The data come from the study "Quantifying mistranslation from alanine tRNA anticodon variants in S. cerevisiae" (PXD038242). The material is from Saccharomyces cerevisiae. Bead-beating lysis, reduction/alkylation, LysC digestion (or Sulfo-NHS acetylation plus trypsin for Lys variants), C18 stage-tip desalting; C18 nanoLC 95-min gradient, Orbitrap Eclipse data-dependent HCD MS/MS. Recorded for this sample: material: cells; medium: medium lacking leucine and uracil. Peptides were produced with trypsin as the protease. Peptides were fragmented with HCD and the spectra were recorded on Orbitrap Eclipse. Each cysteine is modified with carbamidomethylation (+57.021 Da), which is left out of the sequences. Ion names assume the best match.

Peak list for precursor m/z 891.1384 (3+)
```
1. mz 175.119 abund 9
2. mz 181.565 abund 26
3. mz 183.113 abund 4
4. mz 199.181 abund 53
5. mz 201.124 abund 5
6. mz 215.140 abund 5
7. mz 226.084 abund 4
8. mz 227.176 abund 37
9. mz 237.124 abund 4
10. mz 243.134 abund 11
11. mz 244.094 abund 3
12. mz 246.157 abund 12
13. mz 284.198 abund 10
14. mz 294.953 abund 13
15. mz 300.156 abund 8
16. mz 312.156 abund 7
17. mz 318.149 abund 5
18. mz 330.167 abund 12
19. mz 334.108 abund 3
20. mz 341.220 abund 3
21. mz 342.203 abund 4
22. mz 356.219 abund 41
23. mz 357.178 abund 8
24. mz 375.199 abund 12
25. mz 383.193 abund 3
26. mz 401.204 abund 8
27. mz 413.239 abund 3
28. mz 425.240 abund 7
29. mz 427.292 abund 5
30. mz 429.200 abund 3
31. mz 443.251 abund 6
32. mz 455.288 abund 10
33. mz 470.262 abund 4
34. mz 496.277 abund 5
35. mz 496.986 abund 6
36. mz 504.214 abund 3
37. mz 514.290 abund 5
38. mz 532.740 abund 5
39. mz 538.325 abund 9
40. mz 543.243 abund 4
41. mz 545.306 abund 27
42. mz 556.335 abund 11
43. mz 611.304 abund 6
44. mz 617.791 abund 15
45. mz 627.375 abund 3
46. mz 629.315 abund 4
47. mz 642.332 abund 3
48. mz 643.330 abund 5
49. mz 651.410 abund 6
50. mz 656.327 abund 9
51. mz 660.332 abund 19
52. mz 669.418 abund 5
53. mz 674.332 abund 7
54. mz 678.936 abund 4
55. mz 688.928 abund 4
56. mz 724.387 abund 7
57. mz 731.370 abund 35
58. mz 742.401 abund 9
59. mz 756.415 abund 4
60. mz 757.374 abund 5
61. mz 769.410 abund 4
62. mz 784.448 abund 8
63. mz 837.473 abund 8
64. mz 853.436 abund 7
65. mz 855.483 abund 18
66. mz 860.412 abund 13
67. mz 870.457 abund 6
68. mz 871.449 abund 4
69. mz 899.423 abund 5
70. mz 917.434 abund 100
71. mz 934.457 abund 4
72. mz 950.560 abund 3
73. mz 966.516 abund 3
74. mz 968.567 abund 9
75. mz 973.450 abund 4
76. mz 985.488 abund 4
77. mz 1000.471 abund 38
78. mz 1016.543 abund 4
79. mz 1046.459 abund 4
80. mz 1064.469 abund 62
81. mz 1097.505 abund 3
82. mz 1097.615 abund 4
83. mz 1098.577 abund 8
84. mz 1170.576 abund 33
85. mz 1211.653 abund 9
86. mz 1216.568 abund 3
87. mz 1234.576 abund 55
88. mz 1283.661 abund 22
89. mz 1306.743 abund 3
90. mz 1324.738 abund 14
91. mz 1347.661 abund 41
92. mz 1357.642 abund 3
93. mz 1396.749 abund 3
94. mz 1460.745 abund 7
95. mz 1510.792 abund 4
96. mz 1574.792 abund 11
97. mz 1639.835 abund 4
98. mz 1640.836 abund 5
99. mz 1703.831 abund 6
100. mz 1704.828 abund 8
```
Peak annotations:
y_1 175.119
y_2 246.157
y_3 375.199
y_4 545.306
y_5 660.332
y_6 731.370
y_7 860.412
y_8 917.434
y_9 1064.469
y_9++ 532.740
y_10 1234.576
y_10++ 617.791
y_11 1347.661
y_11++ 674.332
y_12 1460.745
y_13 1574.792
y_14 1703.831
y_22+++ 853.436
b_2 227.176
b_3 356.219
b_4 455.288
b_5 556.335
b_6 669.418
b_7 784.448
b_8 855.483
b_9 968.567
b_10 1097.615
b_11 1211.653
b_12 1324.738
y_8-H2O 899.423
y_9-CH4SO 1000.471
y_9-H2O 1046.459
y_10-CH4SO 1170.576
y_10-H2O 1216.568
y_11-CH4SO 1283.661
y_11-CH4SO++ 642.332
y_12-CH4SO 1396.749
y_13-CH4SO 1510.792
y_14-CH4SO 1639.835
b_5-H2O 538.325
b_6-H2O 651.410
b_8-H2O 837.473
b_9-H2O 950.560
a_2 199.181
a_4 427.292
int. VT-H2O 183.113
int. VT 201.124
int. TL 215.140
int. EN-H2O 226.084
int. IE 243.134
int. EN 244.094
int. LK(+42.01) 284.198
int. K(+42.01)E 300.156
int. EVT-H2O 312.156
int. K(+42.01)M(+15.99) 318.149
int. EVT 330.167
int. M(+15.99)GE 334.108
int. NIL 341.220
int. IEV 342.203
int. LEN 357.178
int. TLDA 401.204
int. LDAL 413.239
int. DALE 429.200
int. IEVT 443.251
int. LENI 470.262
int. K(+42.01)M(+15.99)GE 504.214
y_14-CH4SO isotope 1640.836
y_14 isotope 1704.828
Suggested sequence: IIEVTLDALENILK(+42.01)M(+15.99)GEADK(+42.01)EAR (0.90)
PTMs: acetylation on K14, oxidation on M15 and acetylation on K20 | Formula: C115H195N29O41S | Theoretical neutral mass: 2670.3786 Da | Explained intensity: 84% | Bond coverage: 22 of 22 | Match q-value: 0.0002 | From protein: Importin subunit alpha (SRP1, Q02821) | Taxon: Saccharomyces cerevisiae | Order taken from the database: none